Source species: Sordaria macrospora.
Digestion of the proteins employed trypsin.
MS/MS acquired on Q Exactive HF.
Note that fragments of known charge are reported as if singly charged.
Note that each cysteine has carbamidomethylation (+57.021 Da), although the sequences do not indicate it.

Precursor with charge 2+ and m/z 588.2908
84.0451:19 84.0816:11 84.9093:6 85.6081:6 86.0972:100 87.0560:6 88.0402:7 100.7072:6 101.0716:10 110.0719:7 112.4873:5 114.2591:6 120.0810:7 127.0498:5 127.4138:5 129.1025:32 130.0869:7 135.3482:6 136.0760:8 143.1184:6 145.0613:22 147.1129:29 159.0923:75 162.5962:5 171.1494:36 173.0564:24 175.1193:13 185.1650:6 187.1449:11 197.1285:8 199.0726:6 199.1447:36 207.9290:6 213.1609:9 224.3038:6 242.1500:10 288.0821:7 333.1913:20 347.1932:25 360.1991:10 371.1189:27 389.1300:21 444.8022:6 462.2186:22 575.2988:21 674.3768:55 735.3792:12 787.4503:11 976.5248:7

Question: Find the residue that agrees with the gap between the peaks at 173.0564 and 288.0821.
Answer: The residue mass of aspartate (D) is 115.0269, which matches the gap of 115.0257.

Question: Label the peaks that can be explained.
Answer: 147.1129 = y1+ | 347.1932 = y3+ | 462.2186 = y4+ | 575.2988 = y5+ | 674.3768 = y6+ | 787.4503 = y7+ | 173.0564 = b2+ | 288.0821 = b3+ | 389.1300 = b4+ | 129.1025 = y1-H2O+ | 130.0869 = y1-NH3+ | 371.1189 = b4-H2O+ | 88.0402 = a1+ | 145.0613 = a2+ | 185.1650 = IV-CO internal | 213.1609 = IV internal | 84.0451 = imm E-H2O | 84.0816 = imm K-NH3 | 86.0972 = imm L/I

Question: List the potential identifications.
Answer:
1) DGDTIVIDAEK - 99%

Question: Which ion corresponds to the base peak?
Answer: Identity of m/z 86.0972: imm L/I - the immonium ion of leucine or isoleucine.